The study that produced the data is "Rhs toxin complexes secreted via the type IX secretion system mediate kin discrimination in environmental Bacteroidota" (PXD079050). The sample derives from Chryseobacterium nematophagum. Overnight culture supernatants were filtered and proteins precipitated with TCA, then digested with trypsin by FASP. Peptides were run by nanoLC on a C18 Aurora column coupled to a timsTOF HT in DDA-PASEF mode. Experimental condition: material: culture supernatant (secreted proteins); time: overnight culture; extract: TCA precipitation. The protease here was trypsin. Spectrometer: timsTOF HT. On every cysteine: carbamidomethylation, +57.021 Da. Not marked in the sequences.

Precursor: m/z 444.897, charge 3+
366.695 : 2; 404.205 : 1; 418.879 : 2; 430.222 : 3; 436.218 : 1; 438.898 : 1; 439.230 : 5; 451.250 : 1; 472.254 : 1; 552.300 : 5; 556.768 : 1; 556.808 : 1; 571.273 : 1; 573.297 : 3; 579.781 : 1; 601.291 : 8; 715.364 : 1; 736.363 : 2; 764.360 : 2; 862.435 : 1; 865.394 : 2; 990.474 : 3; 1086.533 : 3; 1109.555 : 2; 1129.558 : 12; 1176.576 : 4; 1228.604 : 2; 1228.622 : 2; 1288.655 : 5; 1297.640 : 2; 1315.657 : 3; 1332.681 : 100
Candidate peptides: {"SVREEYTHRR": "very strong"}
Elemental formula: C55H89N21O18; Calculated monoisotopic mass: 1331.6694 Da; Intensity explained: 29%; Observed mass: 1331.669 Da
Annotation:
m/z 366.695: y5^2
m/z 438.898: precursor-H2O^3
m/z 439.230: precursor-NH3^3
m/z 451.250: y3-NH3
m/z 472.254: b4
m/z 552.300: y4-NH3
m/z 571.273: b9-NH3^2
m/z 573.297: a5
m/z 579.781: b9^2
m/z 601.291: b5
m/z 715.364: y5-NH3
m/z 736.363: a6
m/z 764.360: b6
m/z 865.394: b7
m/z 990.474: y7
m/z 1129.558: y8-NH3
m/z 1228.622: y9-NH3